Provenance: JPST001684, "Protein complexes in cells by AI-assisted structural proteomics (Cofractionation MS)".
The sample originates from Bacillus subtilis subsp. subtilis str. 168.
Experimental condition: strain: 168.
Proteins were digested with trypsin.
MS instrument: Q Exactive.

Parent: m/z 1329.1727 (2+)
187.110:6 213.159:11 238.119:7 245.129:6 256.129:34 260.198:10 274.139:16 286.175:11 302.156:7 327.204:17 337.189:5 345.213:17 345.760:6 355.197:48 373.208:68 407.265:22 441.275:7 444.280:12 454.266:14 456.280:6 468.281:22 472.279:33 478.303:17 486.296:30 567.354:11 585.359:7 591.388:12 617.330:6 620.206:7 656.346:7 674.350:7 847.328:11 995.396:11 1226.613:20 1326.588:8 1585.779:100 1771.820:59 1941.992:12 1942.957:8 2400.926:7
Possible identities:
#1 VSSVVIMGIGEPFDNFNEMLAFLK	confident, 99%
Elemental formula: C122H189N27O35S2 | Calculated monoisotopic mass: 2656.3281 Da | Share of listed intensity explained: 74% | Protein: Probable dual-specificity RNA methyltransferase RlmN (rlmN, O34617) | Residues: 167-190 | Species: Bacillus subtilis | Stretches of unproven order: V1-S2, M7-I9, G10-E11, P12-D14, N15-M19, L23-K24
Peak identities:
y2 260.198
y3 407.265
y4 478.303
y5 591.388
y10 1226.613
y13 1585.779
y15 1771.820
b2 187.110
b3 274.139
b4 373.208
b5 472.279
b6 585.359
b3-H2O 256.129
b4-H2O 355.197
b5-H2O 454.266
b6-H2O 567.354
a4 345.213
a5 444.280
int VI 213.159
int PF 245.129
int SVV 286.175